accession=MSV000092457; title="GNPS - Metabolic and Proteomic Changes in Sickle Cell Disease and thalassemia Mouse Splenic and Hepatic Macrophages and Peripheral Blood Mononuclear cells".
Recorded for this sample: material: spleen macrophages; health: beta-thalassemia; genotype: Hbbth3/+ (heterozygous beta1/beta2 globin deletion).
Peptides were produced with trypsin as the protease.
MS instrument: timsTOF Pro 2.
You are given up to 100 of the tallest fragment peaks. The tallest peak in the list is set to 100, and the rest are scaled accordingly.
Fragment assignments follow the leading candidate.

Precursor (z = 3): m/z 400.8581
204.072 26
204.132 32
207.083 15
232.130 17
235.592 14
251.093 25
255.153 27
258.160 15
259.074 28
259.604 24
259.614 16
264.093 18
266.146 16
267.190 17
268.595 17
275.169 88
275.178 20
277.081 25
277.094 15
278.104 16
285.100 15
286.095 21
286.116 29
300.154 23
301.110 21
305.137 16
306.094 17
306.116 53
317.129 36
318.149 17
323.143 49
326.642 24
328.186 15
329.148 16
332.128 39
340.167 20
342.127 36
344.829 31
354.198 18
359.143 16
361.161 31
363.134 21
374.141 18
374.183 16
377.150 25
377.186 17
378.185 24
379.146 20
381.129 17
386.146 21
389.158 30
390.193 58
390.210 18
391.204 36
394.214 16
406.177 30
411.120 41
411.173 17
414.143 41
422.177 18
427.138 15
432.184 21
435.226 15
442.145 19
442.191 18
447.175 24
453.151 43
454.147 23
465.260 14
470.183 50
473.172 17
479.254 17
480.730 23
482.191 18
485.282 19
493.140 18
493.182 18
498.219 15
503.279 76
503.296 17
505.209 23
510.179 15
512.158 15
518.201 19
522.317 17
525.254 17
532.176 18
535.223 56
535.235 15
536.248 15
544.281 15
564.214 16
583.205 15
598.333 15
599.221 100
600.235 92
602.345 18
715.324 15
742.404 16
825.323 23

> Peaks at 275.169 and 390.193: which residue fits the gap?
Between the peaks lies a gap of 115.024, matching aspartate (D), for which the residue mass is 115.027.

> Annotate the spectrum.
y2 = 204.132 | y3 = 275.169 | y4 = 390.193 | y5 = 503.279 | y6 = 602.345 | b3 = 323.143 | b4 = 470.183 | b4^2 = 235.592 | b5 = 599.221 | b3-18 = 305.137 | b3-17 = 306.116 | b4-64 = 406.177 | b4-17 = 453.151 | b5-64 = 535.223 | int. LDA = 300.154 | int. VLD = 328.186 | int. HM[Oxidation]E = 414.143

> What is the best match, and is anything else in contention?
ANHM[Oxidation]EVLDAGK - 0.99

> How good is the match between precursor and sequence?
Compared with the calculated m/z (400.8608), the error amounts to -6.7 ppm.

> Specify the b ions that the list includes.
b3, b4 and b5.

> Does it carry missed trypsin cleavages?
No missed sites.

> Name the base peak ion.
The peak at m/z 599.221 is assigned to b5, which represents the first 5 residues (ANHME), charge 1+.